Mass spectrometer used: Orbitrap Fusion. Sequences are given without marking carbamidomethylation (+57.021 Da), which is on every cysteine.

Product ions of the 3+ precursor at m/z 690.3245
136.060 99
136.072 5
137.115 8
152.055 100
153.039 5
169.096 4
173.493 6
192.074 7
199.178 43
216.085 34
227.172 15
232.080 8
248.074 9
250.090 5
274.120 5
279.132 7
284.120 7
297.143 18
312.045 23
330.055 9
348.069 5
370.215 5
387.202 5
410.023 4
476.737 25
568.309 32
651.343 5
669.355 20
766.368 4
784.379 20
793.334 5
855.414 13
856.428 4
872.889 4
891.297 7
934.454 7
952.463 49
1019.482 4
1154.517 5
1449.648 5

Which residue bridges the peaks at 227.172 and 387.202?
They sit 160.030 apart, and that matches cysteine (C) with carbamidomethylation (residue mass 160.031).

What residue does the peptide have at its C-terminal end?
Lysine, i.e. K.

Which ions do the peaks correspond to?
370.215 y3+ +NTK[Label:13C(6)15N(2)]
568.309 y5+ +PT
669.355 y6+ +T
784.379 y7+ +D
855.414 y8+ +A
952.463 y9+ +P
476.737 y9++
1154.517 y11+ +SD
227.172 b2+ +IL
387.202 b3+ +C
137.115 y1-H2O+
651.343 y6-H2O+
766.368 y7-H2O+
934.454 y9-H2O+
872.889 y16-H3PO4++
1019.482 b9-H3PO4+
199.178 a2+
284.120 DPA internal
856.428 y8+ M+1

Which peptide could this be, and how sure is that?
ILCK[Label:13C(6)15N(2)]S[Phospho]PQSDPADTPTNTK[Label:13C(6)15N(2)] - very likely